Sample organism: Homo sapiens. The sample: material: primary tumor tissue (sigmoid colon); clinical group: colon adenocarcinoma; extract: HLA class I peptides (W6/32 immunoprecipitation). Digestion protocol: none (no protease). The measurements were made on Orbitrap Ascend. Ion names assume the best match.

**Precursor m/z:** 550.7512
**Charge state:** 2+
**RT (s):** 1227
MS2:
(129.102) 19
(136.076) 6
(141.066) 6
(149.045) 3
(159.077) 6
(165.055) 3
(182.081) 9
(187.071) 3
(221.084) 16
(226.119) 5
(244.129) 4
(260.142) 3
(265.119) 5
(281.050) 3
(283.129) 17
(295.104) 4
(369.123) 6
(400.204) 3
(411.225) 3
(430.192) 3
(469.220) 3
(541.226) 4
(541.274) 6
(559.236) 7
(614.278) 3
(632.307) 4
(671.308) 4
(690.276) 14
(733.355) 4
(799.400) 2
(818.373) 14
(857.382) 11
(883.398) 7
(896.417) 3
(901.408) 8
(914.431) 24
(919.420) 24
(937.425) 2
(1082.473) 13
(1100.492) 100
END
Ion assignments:
182.081,y1 +Y
283.129,y2 +T
411.225,y3 +K
671.308,y5 +EM
799.400,y6 +K
400.204,y6(2+)
914.431,y7 +D
187.071,b2 +GE
430.192,b4 +DK
559.236,b5 +E
690.276,b6 +M
818.373,b7 +K
919.420,b8 +T
265.119,y2-H2O
896.417,y7-H2O
541.226,b5-H2O
901.408,b8-H2O
159.077,a2
1100.492,precursor
244.129,int(DK)
260.142,int(MK)
136.076,immonium Y
Proposed sequence: GEDKEMKTY [near certain]
Modified residues: none
Molecular formula: C46H73N11O18S
Monoisotopic mass: 1099.4856 Da
Mass error: +2.1 ppm
Explained intensity: 69%
Bonds covered: 7 of 8
Protein: Mitotic interactor and substrate of PLK1 (MISP, Q8IVT2)
Stretches of unproven order: G1-E2